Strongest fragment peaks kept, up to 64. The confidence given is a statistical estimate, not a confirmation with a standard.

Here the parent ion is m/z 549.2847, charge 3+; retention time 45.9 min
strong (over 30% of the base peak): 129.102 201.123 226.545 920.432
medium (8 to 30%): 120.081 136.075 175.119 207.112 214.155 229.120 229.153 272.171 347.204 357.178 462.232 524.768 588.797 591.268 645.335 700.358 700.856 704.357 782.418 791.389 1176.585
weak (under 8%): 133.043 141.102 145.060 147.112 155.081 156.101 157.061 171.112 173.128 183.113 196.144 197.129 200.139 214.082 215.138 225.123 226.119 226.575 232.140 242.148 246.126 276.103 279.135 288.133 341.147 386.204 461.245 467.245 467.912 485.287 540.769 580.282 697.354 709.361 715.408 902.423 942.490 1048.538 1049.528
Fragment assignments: 171.112 = internal LG, 175.119 = y1, 200.139 = internal AK, 201.123 = a2, 214.155 = internal IQ-CO, 229.120 = b2, 242.148 = internal IQ, 347.204 = y3, 357.178 = b3, 386.204 = internal GAKE, 462.232 = y4, 524.768 = y9++, 580.282 = y11-NH3++, 588.797 = y11++, 591.268 = y5, 645.335 = y12++, 700.358 = y13-H2O++, 700.856 = b13++, 704.357 = y6, 709.361 = y13++, 791.389 = y7, 902.423 = y8-H2O, 920.432 = y8, 942.490 = b9, 1048.538 = y9, 1176.585 = y11
Best candidate: DIQLGAKESIEDTAR
Match confidence: 0.99
Competing matches: none found
Chemical formula: C68H116N20O27
Theoretical neutral mass: 1644.8319 Da
Backbone bonds with an ion: 12 of 14
Measured neutral mass: 1644.832 Da
Specificity: one end was not made by the enzyme
Residues the ladder does not order: D1-I2, G5-A6

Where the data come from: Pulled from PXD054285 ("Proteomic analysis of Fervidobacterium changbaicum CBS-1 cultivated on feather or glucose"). The sample was obtained from Fervidobacterium changbaicum. Sample details: strain: CBS-1; genome: CP026721. The peptides come from proteins digested with trypsin. The instrument used was Orbitrap Exploris 480.